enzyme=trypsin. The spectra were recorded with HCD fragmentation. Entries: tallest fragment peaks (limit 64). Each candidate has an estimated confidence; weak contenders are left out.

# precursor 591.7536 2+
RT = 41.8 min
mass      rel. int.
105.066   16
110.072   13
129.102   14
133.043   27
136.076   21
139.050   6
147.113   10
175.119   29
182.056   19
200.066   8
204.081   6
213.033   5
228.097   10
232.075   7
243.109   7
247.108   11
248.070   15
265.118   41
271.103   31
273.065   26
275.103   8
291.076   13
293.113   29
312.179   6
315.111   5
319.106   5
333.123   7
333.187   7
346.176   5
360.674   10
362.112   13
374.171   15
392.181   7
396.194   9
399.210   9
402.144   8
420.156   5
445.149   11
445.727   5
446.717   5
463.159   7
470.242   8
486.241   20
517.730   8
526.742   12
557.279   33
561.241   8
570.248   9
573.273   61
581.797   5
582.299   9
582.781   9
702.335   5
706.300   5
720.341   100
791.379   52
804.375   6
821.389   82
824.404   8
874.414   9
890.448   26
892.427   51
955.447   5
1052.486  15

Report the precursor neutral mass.
The value is 1181.493 Da, the product of (m/z − 1.00728) and 2.

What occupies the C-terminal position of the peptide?
Arginine [R].

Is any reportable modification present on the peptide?
Yep: carbamylation on the N-terminus and carbamidomethylation on C2.

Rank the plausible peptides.
(carb)-SC(cam)ATFSSSHR
Probability: 99%
Lower-ranked matches: none

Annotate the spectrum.
175.119 y1; 312.179 y2; 399.210 y3; 486.241 y4; 573.273 y5; 720.341 y6; 360.674 y6(2+); 821.389 y7; 892.427 y8; 446.717 y8(2+); 291.076 b2; 362.112 b3; 463.159 b4; 702.335 y6-H2O; 874.414 y8-H2O; 517.730 y9-H2O(2+); 273.065 b2-H2O; 445.149 b4-H2O; 204.081 internal C(cam)A-CO; 232.075 internal C(cam)A; 315.111 internal C(cam)AT-H2O; 333.123 internal C(cam)AT; 110.072 H immonium; 133.043 C(cam) immonium

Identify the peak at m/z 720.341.
At m/z 720.341: y6, corresponding to the last 6 residues (FSSSHR), charge 1+.

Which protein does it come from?
Protein transport protein Sec31A (SEC31A, O94979), residues 59 to 68.

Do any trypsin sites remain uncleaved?
Zero missed sites.